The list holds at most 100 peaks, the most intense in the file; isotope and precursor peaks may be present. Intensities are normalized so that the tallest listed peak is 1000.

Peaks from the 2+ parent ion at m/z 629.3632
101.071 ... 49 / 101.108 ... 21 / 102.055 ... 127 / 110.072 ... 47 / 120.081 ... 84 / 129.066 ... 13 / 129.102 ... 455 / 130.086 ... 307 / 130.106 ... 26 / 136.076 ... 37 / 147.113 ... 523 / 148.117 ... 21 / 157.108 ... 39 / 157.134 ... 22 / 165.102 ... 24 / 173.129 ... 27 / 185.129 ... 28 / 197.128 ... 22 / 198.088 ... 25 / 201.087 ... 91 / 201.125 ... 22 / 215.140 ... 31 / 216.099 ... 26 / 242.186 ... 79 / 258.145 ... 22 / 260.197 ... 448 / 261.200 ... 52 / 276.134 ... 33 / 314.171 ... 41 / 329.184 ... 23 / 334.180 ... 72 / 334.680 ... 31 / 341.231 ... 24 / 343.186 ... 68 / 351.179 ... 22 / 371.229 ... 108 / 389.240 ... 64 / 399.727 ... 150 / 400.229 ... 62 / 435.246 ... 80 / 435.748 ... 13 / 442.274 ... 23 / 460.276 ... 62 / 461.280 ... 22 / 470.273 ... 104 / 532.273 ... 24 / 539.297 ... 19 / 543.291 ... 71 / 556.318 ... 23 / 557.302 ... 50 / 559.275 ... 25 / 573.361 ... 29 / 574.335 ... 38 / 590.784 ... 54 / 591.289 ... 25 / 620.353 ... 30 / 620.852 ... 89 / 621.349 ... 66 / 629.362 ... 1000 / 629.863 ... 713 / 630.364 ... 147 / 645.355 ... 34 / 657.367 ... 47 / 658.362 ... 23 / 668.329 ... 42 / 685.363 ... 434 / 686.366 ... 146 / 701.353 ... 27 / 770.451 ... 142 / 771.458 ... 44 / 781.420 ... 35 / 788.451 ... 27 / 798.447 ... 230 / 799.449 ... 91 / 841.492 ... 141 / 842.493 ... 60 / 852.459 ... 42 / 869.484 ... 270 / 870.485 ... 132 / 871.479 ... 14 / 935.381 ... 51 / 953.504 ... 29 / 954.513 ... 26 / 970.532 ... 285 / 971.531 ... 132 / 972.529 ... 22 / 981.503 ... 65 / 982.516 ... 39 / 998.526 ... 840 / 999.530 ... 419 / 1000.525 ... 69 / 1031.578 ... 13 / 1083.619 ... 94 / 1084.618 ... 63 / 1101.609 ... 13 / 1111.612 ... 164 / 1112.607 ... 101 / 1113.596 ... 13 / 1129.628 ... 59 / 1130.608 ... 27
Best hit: RALESQLAELK 99%
Mods: none
Chemical formula: C54H96N16O18
Theoretical neutral mass: 1256.7089 Da
Share of listed intensity explained: 90%
Bond coverage: 9 of 10
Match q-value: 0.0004
From protein: Myosin heavy chain, non-muscle (zip, Q99323)
Protein's organism: Drosophila melanogaster
Stretches of unproven order: A2-L3
What each peak is:
  629.362 parent++
  998.526 b9+
  629.863 parent++ M+1
  147.113 y1+
  129.102 y1-H2O+
  260.197 y2+
  685.363 b6+
  999.530 b9+ M+1
  130.086 y1-NH3+
  970.532 a9+
  869.484 b8+
  798.447 b7+
  1111.612 b10+
  399.727 b7++
  630.364 parent++ M+2
  686.366 b6+ M+1
  770.451 a7+
  841.492 a8+
  971.531 a9+ M+1
  870.485 b8+ M+1
  102.055 Imm-E
  371.229 y3-H2O+
  470.273 b4+
  1112.607 b10+ M+1
  1083.619 a10+
  799.449 b7+ M+1
  201.087 internal-AE
  620.852 parent-NH3++
  435.246 b8++
  242.186 y2-H2O+
  334.180 b6-H2O++
  1000.525 b9+ M+2
  343.186 b6++
  621.349 parent-NH3++ M+1
  981.503 b9-NH3+
  389.240 y3+
  1084.618 a10+ M+1
  400.229 b7++ M+1
  460.276 y4+
  842.493 a8+ M+1
  261.200 y2+ M+1
  557.302 b5+
  101.071 Imm-Q
  657.367 a6+
  771.458 a7+ M+1
  852.459 b8-NH3+
  314.171 internal-ALE
  781.420 b7-NH3+
  334.680 b6-H2O++ M+1
  620.353 parent-H2O++
  573.361 y5+
  185.129 internal-AL
  788.451 y7+
  130.106 y1-H2O+ M+1
  216.099 internal-SQ
  198.088 internal-SQ-H2O
  341.231 b3+
  442.274 a4+
  329.184 internal-SQL
  157.134 internal-AL-CO
  972.529 a9+ M+2
  461.280 y4+ M+1
  101.108 Imm-K
  148.117 y1+ M+1
  539.297 b5-H2O+
  1101.609 y10+
  435.748 b8++ M+1

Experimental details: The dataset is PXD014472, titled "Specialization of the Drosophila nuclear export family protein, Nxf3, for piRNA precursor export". The material is from Drosophila melanogaster. The digest was prepared with trypsin. The mass spectrometer used was Q Exactive HF, with HCD as the fragmentation method.